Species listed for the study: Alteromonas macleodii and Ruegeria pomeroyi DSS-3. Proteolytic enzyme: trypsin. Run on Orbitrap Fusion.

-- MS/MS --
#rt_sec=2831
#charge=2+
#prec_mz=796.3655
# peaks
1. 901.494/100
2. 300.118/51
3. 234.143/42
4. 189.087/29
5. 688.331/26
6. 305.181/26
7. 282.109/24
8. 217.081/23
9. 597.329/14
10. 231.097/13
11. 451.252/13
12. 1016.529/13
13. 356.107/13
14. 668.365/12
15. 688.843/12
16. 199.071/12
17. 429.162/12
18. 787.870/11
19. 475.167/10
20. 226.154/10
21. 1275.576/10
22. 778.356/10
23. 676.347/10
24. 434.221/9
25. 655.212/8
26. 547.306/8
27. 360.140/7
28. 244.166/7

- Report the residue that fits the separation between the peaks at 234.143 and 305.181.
  For a gap of 71.038, the match is alanine (A), with residue mass 71.037.

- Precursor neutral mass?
  Evaluating 2 × (m/z − 1.00728) gives 1590.716 Da.

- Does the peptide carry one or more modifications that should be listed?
  No, there is none to report.

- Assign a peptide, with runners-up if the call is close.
  DTTEEDPKELEASK
Confidence: 0.90

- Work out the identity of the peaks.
  189.087 (a2), 199.071 (b2-H2O), 217.081 (b2), 226.154 (PK internal), 231.097 (TE internal), 234.143 (y2), 300.118 (b3-H2O), 305.181 (y3), 360.140 (TEE internal), 429.162 (b4-H2O), 434.221 (y4), 451.252 (y8++), 475.167 (TEED internal), 547.306 (y5), 676.347 (y6), 688.331 (y12++), 901.494 (y8), 1016.529 (y9)

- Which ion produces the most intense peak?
  Ion: y8. m/z: 901.494. Corresponds to the last 8 residues (PKELEASK), charge 1+.